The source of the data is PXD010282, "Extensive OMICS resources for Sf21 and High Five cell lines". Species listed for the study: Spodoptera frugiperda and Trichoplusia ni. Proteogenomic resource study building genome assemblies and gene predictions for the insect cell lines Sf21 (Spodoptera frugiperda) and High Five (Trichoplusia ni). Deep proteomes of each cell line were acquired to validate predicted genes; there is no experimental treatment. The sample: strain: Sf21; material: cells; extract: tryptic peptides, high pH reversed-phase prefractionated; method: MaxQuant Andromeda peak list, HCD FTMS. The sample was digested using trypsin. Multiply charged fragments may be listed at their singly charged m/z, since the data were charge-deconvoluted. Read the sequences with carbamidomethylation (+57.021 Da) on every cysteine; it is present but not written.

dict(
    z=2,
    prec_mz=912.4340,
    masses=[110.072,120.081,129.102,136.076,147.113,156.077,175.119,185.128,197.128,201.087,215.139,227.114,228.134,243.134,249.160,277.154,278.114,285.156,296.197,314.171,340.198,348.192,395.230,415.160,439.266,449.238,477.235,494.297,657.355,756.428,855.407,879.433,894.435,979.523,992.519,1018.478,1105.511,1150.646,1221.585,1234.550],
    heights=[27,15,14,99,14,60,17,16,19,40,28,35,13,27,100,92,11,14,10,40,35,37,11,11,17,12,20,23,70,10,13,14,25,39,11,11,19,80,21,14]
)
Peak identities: {"y1 +H": 156.077, "y2 +A": 227.114, "y3 +L": 340.198, "y4 +V": 439.266, "y8": 855.407, "y9 +Y": 1018.478, "y10 +S": 1105.511, "y11 +E": 1234.550, "b2 +YL": 277.154, "b3 +A": 348.192, "b4 +E": 477.235, "a2": 249.160, "a4": 449.238, "int LA": 185.128, "int AE": 201.087, "int EL-CO": 215.139, "int EL": 243.134, "int YN": 278.114, "int LAE": 314.171, "H immonium": 110.072, "Y immonium": 136.076}
Top hit: YLAELESYNNGMVLAH
ID confidence: 99%
Competing matches: none
Theoretical neutral mass: 1822.8560 Da | Mass error: -1.4 ppm | Share of listed intensity explained: 63% | Cleavages seen: 11 of 15 | Precursor neutral mass: 1822.853 Da